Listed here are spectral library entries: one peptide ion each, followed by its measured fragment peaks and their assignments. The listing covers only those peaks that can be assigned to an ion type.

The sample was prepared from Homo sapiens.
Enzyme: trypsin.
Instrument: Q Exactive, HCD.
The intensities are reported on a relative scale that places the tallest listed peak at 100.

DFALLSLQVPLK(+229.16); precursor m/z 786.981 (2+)
120.081[6] (imm(F))
157.134[2] (internal AL-CO)
173.129[2] (internal LS-CO)
185.129[2] (internal AL)
200.140[1] (internal QV-CO)
201.124[3] (internal LS)
219.113[3] (internal FA)
227.176[2] (internal LL)
228.135[2] (internal QV)
230.170[10] (intact tag)
235.108[18] (a2+)
242.150[3] (internal LQ)
263.103[37] (b2+)
329.183[4] (internal SLQ)
332.197[3] (internal FAL)
334.140[49] (b3+)
376.276[30] (y1+)
419.230[2] (a4+)
447.224[11] (b4+)
489.361[7] (y2+)
560.308[2] (b5+)
568.402[2] (y3-H2O+)
586.413[100] (y3+)
629.331[3] (b6-H2O+)
685.482[16] (y4+)
796.514[5] (y5-NH3+)
813.541[7] (y5+)
926.627[4] (y6+)
1013.657[7] (y7+)
1126.740[2] (y8+)
Confidence: high, 99%

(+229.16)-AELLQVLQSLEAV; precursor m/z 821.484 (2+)
173.128[10] (internal SL-CO)
185.165[2] (internal VL-CO)
189.123[2] (y2+)
198.087[9] (internal QS-H2O)
201.123[8] (internal SL)
213.160[3] (internal VL)
215.139[2] (internal EL-CO)
216.098[4] (internal QS)
230.170[4] (intact tag)
242.150[7] (internal LQ)
243.133[5] (internal EL)
301.207[3] (b1+)
311.171[11] (internal LQS-H2O)
312.155[3] (internal SLE-H2O)
329.182[4] (internal LQS)
330.165[3] (internal SLE)
341.219[2] (internal LQV)
430.250[13] (b2+)
515.338[4] (a3+)
543.334[37] (b3+)
656.417[39] (b4+)
756.480[7] (a5+)
784.476[100] (b5+)
855.550[4] (a6+)
883.544[62] (b6+)
996.628[24] (b7+)
1124.687[4] (b8+)
1193.707[6] (b9-H2O+)
Confidence: high, 99%

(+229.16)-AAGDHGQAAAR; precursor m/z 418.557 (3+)
158.092[19] (y1-NH3+)
175.119[48] (y1+)
186.088[7] (internal GQ)
229.129[6] (y2-NH3+)
230.170[21] (intact tag)
246.155[4] (y2+)
257.125[8] (internal GQA)
300.166[7] (y3-NH3+)
301.207[5] (b1+)
317.195[5] (y3+)
332.176[5] (b5-H2O++)
341.179[23] (b5++)
360.684[5] (b6-H2O++)
371.203[4] (y4-NH3+)
372.245[6] (b2+)
388.231[19] (y4+)
429.266[19] (b3+)
433.720[6] (b7++)
469.243[5] (b8++)
499.261[5] (y5-NH3+)
516.289[8] (y5+)
544.293[100] (b4+)
556.287[6] (y6-NH3+)
573.311[57] (y6+)
Confidence: high, 99%

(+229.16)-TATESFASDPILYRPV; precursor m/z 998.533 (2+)
136.076[4] (imm(Y))
183.149[5] (internal PI-CO)
211.144[7] (internal PI)
215.139[8] (y2+)
230.170[26] (intact tag)
303.223[6] (a1+)
324.228[7] (internal PIL)
331.218[13] (b1+)
402.255[10] (b2+)
503.302[6] (b3+)
604.352[5] (a4+)
632.346[13] (b4+)
643.393[12] (internal PILYR)
719.377[12] (b5+)
838.449[4] (a6+)
857.524[100] (y7+)
866.444[6] (b6+)
937.479[6] (b7+)
1121.529[5] (b9-H2O+)
1139.542[37] (b9+)
1364.717[6] (y12+)
1665.844[3] (y15+)
Confidence: high, 99%

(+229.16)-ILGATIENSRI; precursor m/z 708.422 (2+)
230.170[100] (intact tag)
271.176[7] (y2-NH3+)
315.259[24] (a1+)
343.254[35] (b1+)
357.176[13] (internal IEN)
456.338[13] (b2+)
489.277[10] (y4+)
513.359[9] (b3+)
584.397[13] (b4+)
642.877[7] (b10++)
667.433[7] (b5-H2O+)
685.444[22] (b5+)
798.528[7] (b6+)
927.570[11] (b7+)
960.510[30] (y9+)
1073.594[31] (y10+)
Confidence: high, 99%

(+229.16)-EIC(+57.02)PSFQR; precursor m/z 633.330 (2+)
120.081[35] (imm(F))
133.043[13] (imm(C(cam)))
158.092[17] (y1-NH3+)
175.119[78] (y1+)
230.170[100] (intact tag)
276.134[11] (internal FQ)
286.151[14] (y2-NH3+)
331.218[35] (a1+)
359.212[72] (b1+)
444.302[16] (a2+)
460.218[11] (internal PSFQ)
472.297[53] (b2+)
604.331[23] (a3+)
617.304[26] (y5-NH3+)
624.321[12] (precursor-H2O++)
729.382[9] (b4+)
777.333[9] (y6-NH3+)
788.419[17] (a5+)
794.359[22] (y6+)
798.400[25] (b5-H2O+)
816.413[45] (b5+)
907.445[42] (y7+)
935.484[18] (a6+)
963.485[16] (b6+)
Confidence: high, 99%